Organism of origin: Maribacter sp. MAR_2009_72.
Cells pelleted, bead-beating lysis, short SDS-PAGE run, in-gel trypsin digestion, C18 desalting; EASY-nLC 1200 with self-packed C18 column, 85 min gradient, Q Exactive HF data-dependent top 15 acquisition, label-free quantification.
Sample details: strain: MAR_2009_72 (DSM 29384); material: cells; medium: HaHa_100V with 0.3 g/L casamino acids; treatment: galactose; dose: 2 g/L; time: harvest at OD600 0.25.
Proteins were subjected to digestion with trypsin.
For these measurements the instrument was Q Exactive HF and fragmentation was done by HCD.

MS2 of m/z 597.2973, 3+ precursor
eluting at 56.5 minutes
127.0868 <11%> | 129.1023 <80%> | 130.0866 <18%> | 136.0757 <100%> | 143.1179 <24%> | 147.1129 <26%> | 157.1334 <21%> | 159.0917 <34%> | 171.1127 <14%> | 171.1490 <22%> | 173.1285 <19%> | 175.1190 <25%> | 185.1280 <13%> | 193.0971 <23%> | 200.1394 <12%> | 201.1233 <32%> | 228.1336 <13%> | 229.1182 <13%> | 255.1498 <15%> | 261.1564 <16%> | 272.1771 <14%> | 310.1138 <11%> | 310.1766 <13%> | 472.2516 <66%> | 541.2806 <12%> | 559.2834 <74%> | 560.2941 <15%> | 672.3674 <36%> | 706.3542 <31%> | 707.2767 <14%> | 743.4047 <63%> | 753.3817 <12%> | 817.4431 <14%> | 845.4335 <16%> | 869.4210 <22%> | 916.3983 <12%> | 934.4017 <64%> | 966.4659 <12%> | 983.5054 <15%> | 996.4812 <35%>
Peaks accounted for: y1+ +K 147.11 | y2+ +N 261.16 | y4+ +PN 472.25 | y5+ +S 559.28 | y6+ +I 672.37 | y7+ +A 743.40 | b3+ +GHD 310.11 | b6+ +YFS 707.28 | b9+ +LGG 934.40 | y1-H2O+ 129.10 | y1-NH3+ 130.09 | b9-H2O+ 916.40 | internal LG-CO 143.12 | internal IA-CO 157.13 | internal LG 171.11 | internal SL-CO 173.13 | internal IA 185.13 | internal SL 201.12 | internal LGG 228.13 | immonium Y 136.08
Top candidate: GHDYFSLGGIAISPNNK - good, 90%
Modified residues: none; Formula: C80H120N22O25; Explained intensity: 66%; Backbone bonds with an ion: 9 of 16; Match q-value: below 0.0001; Measured neutral mass: 1788.870 Da; Residues whose order the peaks leave open: G1-D3, Y4-S6, L7-G9, P14-N15